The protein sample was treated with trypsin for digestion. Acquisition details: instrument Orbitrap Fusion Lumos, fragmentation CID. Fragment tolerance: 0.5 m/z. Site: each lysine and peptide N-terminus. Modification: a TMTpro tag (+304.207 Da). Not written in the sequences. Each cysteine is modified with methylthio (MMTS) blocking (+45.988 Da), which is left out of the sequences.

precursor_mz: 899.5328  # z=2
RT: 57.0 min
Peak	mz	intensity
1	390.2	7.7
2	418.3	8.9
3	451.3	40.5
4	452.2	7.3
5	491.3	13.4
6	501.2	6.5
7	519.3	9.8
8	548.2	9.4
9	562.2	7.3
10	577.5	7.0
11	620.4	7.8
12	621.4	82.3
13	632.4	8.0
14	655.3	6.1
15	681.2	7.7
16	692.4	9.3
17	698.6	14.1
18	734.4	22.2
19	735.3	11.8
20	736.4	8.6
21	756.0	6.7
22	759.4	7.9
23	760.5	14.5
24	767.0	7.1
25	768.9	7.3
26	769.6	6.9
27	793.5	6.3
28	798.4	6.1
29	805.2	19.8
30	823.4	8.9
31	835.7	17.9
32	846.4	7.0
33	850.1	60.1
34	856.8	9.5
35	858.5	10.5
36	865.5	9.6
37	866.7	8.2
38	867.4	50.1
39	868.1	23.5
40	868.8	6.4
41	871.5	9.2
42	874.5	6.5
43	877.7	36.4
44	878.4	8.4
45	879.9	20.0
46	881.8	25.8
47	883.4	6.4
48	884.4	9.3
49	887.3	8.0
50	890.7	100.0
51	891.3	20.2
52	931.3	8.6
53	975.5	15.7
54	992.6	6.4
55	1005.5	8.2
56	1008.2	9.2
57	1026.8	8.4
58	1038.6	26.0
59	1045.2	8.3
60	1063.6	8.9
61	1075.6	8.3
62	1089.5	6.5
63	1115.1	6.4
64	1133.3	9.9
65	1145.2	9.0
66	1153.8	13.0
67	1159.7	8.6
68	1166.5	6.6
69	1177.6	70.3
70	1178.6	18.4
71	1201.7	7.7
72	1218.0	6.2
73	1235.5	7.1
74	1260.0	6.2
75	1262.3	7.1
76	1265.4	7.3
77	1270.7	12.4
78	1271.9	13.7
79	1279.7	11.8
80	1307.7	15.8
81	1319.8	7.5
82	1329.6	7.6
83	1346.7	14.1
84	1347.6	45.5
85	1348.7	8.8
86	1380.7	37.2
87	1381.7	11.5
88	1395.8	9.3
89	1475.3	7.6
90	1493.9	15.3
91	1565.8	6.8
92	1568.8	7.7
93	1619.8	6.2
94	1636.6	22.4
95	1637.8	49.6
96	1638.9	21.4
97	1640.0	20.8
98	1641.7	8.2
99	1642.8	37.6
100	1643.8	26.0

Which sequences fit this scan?
ITLQNTSDGIK - confident

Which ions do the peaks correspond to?
451.3 y1 +K, 621.4 y3 +GI, 823.4 y5 +SD, 1038.6 y7 +NT, 1166.5 y8 +Q, 1279.7 y9 +L, 1380.7 y10 +T, 418.3 b1 +I, 519.3 b2 +T, 632.4 b3 +L, 760.5 b4 +Q, 874.5 b5 +N, 975.5 b6 +T, 1177.6 b8 +SD, 1347.6 b10 +GI, 1159.7 b8-18, 1329.6 b10-18, 390.2 a1, 491.3 a2, 1319.8 a10, 890.7 prec-18^2+, 452.2 y1 iso1, 1178.6 b8 iso1, 1348.7 b10 iso1, 1381.7 y10 iso1

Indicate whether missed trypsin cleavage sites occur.
No.

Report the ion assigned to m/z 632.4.
m/z 632.4, ion b3, the first 3 residues (ITL), charge 1+.

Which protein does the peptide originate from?
Tyrosine-protein phosphatase non-receptor type 13 (PTPN13, Q12923), residues 833 to 843.

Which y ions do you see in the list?
y1, y3, y5, y7, y8, y9 and y10.